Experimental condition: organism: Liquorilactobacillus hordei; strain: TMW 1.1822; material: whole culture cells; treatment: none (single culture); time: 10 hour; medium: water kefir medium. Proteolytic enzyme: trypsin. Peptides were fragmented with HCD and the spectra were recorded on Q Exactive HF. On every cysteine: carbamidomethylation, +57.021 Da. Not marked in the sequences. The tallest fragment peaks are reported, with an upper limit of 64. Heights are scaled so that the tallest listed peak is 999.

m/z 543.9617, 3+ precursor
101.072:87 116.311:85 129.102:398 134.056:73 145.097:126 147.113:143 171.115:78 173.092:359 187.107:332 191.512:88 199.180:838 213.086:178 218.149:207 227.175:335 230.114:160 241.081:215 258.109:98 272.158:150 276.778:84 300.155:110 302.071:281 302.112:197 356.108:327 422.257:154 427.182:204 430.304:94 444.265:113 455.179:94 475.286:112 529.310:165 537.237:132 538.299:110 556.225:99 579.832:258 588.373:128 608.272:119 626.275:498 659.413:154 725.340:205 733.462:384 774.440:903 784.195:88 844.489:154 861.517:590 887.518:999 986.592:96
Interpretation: QEDVTAVLDALKEAK (0.99)
Mods: none; Formula: C70H120N18O26; Theoretical neutral mass: 1628.8621 Da; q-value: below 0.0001; Organism: Liquorilactobacillus hordei; Stretches of unproven order: Q1-E2, D3-V4, K12-E13
Annotation: y8 = 887.518 | y7 = 774.440 | b6-H2O = 626.275 | y1-H2O = 129.102 | internal TA = 173.092 | b3-NH3 = 356.108 | y11²⁺ = 579.832 | b2-NH3 = 241.081 | y2 = 218.149 | b7-H2O = 725.340 | y10²⁺ = 529.310 | a2 = 230.114 | y6 = 659.413 | internal VTA = 272.158 | y1 = 147.113 | y5 = 588.373 | internal TA-CO = 145.097 | y8²⁺ = 444.265 | y4 = 475.286 | internal LDA = 300.155 | b5-NH3 = 556.225 | b2 = 258.109 | y9 = 986.592 | b4-NH3 = 455.179 | a1 = 101.072 | internal AV = 171.115